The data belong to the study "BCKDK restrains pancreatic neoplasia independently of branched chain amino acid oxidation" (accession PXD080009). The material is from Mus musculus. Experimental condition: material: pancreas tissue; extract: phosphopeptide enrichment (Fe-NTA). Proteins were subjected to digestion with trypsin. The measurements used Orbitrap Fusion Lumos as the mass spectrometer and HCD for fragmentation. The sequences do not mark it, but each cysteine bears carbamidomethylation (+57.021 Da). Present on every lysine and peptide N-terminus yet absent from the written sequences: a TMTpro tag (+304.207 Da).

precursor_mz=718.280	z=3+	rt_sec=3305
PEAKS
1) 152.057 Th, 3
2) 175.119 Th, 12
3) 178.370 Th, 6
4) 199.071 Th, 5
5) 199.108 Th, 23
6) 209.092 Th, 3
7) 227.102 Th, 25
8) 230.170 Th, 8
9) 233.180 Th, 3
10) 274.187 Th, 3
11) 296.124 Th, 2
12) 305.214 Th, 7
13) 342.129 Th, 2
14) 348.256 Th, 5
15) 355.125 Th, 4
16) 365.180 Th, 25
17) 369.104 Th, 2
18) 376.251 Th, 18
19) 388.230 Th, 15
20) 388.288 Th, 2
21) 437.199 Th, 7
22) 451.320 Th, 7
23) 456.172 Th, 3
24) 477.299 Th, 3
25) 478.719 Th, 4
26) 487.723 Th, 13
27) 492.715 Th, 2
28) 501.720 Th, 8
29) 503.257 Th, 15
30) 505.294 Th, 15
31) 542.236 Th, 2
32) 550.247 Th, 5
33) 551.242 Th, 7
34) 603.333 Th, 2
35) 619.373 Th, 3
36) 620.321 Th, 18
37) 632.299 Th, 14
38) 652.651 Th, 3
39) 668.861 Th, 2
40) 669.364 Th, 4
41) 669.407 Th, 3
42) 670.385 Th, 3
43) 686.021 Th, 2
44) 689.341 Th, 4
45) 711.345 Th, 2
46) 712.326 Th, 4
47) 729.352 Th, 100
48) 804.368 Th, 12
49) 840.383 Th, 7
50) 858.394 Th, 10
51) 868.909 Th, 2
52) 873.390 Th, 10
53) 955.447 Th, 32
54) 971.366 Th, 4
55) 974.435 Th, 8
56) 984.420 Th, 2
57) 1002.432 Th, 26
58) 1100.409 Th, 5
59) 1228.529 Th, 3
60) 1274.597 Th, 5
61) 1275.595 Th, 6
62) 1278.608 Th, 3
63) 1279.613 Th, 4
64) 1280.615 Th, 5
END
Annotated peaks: 175.119 [y1], 274.187 [y2], 388.230 [y3], 503.257 [y4], 632.299 [y5], 729.352 [y6], 365.180 [y6(2+)], 858.394 [y7], 955.447 [y8], 376.251 [b1], 505.294 [b2], 620.321 [b3], 711.345 [y6-H2O], 712.326 [y6-NH3], 840.383 [y7-H2O], 689.341 [b4-H3PO4], 804.368 [b5-H3PO4], 971.366 [b6-H3PO4], 1100.409 [b7-H3PO4], 348.256 [a1], 477.299 [a2], 199.108 [internal EP-CO], 209.092 [internal EP-H2O], 227.102 [internal EP], 342.129 [internal PED], 456.172 [internal PEDN], 305.214 [whole tag]
Sequences that fit:
1) AEDS[+79.9663]DS[+79.9663]EPEPEDNVR, probability 0.99
Molecular formula: C74[13C]7H128N20[15N]2O42P2; Explained intensity: 67%; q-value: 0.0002; From protein: 5'-3' exoribonuclease 2 (Xrn2, Q9DBR1); Protein positions: 496-510; Species: Mus musculus; Measured neutral mass: 2151.818 Da; Order taken from the database: S4-E7